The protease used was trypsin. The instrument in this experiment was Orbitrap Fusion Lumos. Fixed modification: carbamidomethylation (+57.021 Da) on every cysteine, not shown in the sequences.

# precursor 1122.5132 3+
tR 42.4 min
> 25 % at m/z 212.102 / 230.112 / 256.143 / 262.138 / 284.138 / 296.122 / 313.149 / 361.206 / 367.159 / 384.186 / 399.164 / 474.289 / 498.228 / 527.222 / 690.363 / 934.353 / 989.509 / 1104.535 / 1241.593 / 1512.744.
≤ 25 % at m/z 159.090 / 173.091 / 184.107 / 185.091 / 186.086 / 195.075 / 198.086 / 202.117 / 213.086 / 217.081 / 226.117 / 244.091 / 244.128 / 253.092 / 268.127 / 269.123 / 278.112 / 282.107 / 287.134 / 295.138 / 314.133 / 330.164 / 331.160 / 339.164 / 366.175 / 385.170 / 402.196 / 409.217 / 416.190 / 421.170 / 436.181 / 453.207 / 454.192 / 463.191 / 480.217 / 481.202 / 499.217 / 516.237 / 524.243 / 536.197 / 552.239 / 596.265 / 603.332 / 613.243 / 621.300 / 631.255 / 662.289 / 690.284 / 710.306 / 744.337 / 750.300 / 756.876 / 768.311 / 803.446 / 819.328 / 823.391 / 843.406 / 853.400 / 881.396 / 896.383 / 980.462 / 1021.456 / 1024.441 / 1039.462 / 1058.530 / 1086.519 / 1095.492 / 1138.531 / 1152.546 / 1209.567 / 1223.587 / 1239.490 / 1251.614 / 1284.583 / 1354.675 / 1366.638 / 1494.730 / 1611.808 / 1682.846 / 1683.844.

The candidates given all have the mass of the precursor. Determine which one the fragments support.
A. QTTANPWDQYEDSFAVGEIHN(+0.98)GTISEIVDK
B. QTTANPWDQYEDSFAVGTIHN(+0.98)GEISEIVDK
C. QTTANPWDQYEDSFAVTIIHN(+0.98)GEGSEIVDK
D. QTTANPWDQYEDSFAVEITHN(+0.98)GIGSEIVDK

(B)

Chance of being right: 99%
Explained peaks: 159.090 immonium W, 173.091 TA internal, 186.086 AN internal, 202.117 a2, 212.102 b2-H2O, 213.086 b2-NH3, 217.081 SE internal, 230.112 b2, 244.091 DQ internal, 244.128 y2-H2O, 253.092 HN(+0.98) internal, 256.143 PW-CO internal, 262.138 y2, 269.123 TAN-H2O internal, 284.138 PW internal, 287.134 TAN internal, 313.149 b3-H2O, 314.133 b3-NH3, 330.164 EIS internal, 331.160 b3, 361.206 y3, 366.175 IHN(+0.98) internal, 384.186 b4-H2O, 385.170 b4-NH3, 399.164 PWD internal, 402.196 b4, 409.217 GTIH internal, 421.170 QYE internal, 474.289 y4, 498.228 b5-H2O, 516.237 b5, 527.222 PWDQ internal, 536.197 DQYE internal, 596.265 b6-NH3, 603.332 y5, 621.300 y11^2, 690.284 PWDQY internal, 690.363 y6, 756.876 y14^2, 803.446 y7, 819.328 PWDQYE internal, 896.383 b8-H2O, 989.509 y9, 1024.441 b9-H2O, 1086.519 y10-H2O, 1104.535 y10, 1223.587 y11-H2O, 1241.593 y11, 1354.675 y12, 1494.730 y14-H2O, 1512.744 y14, 1611.808 y15, 1682.846 y16, 1683.844 y16 isotope